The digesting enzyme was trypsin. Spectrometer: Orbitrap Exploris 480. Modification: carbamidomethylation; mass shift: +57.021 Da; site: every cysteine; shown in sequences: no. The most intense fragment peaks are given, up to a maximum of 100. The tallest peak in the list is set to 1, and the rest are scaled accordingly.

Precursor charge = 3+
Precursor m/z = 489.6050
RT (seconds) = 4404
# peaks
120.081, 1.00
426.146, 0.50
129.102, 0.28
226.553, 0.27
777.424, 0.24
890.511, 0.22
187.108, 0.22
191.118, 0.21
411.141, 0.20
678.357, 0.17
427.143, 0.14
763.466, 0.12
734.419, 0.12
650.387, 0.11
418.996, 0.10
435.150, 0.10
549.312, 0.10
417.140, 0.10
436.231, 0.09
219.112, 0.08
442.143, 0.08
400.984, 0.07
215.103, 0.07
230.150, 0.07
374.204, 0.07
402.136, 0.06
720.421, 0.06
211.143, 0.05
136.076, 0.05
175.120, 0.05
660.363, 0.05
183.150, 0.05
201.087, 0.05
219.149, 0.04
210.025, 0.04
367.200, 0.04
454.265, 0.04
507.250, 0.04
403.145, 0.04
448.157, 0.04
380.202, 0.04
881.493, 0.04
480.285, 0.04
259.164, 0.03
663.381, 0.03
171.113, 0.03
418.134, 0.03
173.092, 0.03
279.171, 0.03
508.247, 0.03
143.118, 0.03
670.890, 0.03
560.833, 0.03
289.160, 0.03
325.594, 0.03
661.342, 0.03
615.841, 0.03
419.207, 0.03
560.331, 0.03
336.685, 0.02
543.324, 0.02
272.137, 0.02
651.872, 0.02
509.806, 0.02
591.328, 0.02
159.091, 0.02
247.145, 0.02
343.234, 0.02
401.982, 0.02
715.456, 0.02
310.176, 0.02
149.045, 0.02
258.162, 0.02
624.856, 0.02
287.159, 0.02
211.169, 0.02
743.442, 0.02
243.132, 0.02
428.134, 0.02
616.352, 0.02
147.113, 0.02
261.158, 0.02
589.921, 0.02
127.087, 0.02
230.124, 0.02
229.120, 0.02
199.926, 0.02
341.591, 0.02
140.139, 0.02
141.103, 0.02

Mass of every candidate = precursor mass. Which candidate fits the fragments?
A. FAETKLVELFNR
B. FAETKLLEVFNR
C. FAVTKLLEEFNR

Pick A, FAETKLVELFNR.

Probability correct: 99%
Fragment assignments:
175.120: y1
289.160: y2
436.231: y3
549.312: y4
678.357: y5
777.424: y6
890.511: y7
509.806: y8(2+)
560.331: y9(2+)
624.856: y10(2+)
660.363: y11(2+)
219.112: b2
272.137: y2-17
419.207: y3-17
615.841: y10-18(2+)
336.685: b6-18(2+)
191.118: a2
343.234: TKL internal
120.081: Imm-F
560.833: y9(2+) M+1
Looks chimeric with: DVIGIIGYK, 2+, precursor 489.29. Ions: y1 147.113, b2 215.103, y2 310.176, y3 367.200, y4 480.285, y6 650.387, y7 763.466